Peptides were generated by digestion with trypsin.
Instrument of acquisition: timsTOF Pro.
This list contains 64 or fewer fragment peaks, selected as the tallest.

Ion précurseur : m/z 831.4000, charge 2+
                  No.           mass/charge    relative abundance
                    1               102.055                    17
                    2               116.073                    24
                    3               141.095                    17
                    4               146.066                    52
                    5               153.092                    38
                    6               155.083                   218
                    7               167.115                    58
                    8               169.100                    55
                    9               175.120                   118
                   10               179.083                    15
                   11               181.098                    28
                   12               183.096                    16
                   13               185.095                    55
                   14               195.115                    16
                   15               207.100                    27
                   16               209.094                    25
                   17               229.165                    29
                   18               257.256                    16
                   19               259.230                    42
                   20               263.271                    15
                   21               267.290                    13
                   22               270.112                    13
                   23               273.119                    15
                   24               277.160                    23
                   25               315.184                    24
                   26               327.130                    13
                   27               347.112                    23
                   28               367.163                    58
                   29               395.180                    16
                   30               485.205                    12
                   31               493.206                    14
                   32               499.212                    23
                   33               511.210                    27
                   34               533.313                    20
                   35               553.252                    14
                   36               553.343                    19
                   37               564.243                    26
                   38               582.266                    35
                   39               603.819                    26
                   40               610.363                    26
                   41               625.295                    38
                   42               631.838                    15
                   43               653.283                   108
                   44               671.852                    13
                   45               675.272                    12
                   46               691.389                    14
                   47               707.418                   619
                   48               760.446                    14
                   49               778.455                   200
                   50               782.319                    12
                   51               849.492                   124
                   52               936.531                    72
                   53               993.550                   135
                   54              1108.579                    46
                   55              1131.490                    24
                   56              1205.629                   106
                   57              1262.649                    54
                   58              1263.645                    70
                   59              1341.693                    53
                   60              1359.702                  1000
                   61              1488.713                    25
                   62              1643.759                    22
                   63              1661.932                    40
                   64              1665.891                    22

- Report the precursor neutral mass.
  The expression (m/z − 1.00728) × 2 evaluates to 1660.785 Da.

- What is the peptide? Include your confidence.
  [Acetyl]-MEPGPDGSAAPGPPAIR [0.99]

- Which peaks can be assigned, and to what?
  102.055 [imm(E)] | 146.066 [a1] | 155.083 [internal PG] | 175.120 [y1] | 195.115 [internal PP] | 327.130 [internal GPDG] | 367.163 [internal PGPD] | 499.212 [internal PDGSAA] | 553.343 [y5] | 610.363 [y6] | 631.838 [y14^2] | 671.852 [y15-NH3^2] | 707.418 [y7] | 778.455 [y8] | 849.492 [y9] | 936.531 [y10] | 993.550 [y11] | 1108.579 [y12] | 1205.629 [y13] | 1262.649 [y14] | 1263.645 [y14+i] | 1341.693 [y15-H2O] | 1359.702 [y15]

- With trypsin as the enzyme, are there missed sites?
  Missed sites: 0.

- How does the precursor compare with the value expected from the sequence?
  Against the calculated m/z of 831.4012, the error is -1.5 ppm.